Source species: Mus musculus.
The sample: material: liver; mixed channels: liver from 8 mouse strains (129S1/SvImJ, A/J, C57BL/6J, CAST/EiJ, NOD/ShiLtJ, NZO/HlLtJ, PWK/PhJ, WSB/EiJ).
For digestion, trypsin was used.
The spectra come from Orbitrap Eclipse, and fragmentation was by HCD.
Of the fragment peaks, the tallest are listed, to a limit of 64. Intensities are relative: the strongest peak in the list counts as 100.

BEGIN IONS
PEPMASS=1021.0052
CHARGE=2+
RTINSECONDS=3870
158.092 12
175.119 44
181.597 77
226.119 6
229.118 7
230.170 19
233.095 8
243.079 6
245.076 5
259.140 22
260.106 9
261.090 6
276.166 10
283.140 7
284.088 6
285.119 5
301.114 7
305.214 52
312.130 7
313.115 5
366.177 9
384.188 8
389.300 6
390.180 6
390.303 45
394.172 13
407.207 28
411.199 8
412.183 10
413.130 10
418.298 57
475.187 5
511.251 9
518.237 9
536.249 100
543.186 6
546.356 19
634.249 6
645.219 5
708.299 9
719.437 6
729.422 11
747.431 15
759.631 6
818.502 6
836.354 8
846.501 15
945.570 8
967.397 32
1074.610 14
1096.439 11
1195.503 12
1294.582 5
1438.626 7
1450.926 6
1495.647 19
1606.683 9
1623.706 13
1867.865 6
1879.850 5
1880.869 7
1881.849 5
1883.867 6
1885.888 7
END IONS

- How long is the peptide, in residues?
  Its length is 16 residues.

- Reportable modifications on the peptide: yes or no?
  Yes, specifically a TMTpro tag on the N-terminus.

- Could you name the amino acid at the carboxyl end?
  Arginine, i.e. R.

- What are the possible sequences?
  1) [TMTpro]-IQGGSVVEMQGDEMTR 99%

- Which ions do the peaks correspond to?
  y1-NH3 158.092 | y1 175.119 | internal VE 229.118 | internal MT 233.095 | internal EM-H2O 243.079 | internal DE 245.076 | y2-NH3 259.140 | internal MQ 260.106 | internal EM 261.090 | y2 276.166 | internal QGD 301.114 | whole tag 305.214 | y3-NH3 390.180 | a1 390.303 | y3 407.207 | b1 418.298 | y4-H2O 518.237 | y4 536.249 | b2 546.356 | y5-NH3 634.249 | y6 708.299 | a5 719.437 | b5-H2O 729.422 | b5 747.431 | a6 818.502 | y7 836.354 | b6 846.501 | b7 945.570 | y8 967.397 | b8 1074.610 | y9 1096.439 | y10 1195.503 | y11 1294.582 | y13 1438.626 | y14 1495.647 | y15-NH3 1606.683 | y15 1623.706

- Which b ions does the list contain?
  b1, b2, b5, b6, b7 and b8.

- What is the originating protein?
  Isocitrate dehydrogenase [NADP] cytoplasmic (Idh1, O88844), residues 5 to 20.

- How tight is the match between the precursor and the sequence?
  The computed m/z is 1021.0043; the error is therefore +0.9 ppm.